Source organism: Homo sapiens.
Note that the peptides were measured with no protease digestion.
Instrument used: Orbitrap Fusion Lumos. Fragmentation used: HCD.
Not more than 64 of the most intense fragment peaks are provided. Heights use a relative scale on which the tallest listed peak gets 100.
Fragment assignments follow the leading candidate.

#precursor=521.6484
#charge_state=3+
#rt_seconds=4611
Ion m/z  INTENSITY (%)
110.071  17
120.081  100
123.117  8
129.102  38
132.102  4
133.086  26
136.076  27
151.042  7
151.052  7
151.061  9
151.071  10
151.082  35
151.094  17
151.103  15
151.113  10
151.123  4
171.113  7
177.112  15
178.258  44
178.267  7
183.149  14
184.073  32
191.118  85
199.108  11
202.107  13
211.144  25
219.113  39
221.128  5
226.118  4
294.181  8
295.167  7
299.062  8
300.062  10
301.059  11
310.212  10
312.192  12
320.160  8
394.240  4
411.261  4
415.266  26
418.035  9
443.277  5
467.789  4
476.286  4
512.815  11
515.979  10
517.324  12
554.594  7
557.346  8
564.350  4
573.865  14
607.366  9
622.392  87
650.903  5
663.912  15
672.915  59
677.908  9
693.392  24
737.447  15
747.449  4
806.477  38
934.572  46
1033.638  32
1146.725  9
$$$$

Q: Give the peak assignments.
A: 120.081: imm. F, 622.392: y10++, 191.118: a2, 672.915: y11++, 934.572: y7, 219.113: b2, 806.477: y6, 1033.638: y8, 136.076: imm. Y, 415.266: y10+++, 211.144: PL internal, 693.392: y5, 663.912: y11-H2O++, 737.447: y12-H2O++, 573.865: y9++, 183.149: PL-CO internal, 517.324: y8++, 312.192: TPL internal, 199.108: TP internal, 310.212: PLV internal, 1146.725: y9, 320.160: b3, 294.181: TPL-H2O internal, 171.113: TP-CO internal, 295.167: y2, 132.102: y1, 411.261: TPLV internal, 467.789: y7++, 564.350: y4

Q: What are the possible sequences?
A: AFTPLVKLERLYL (confidence 0.99)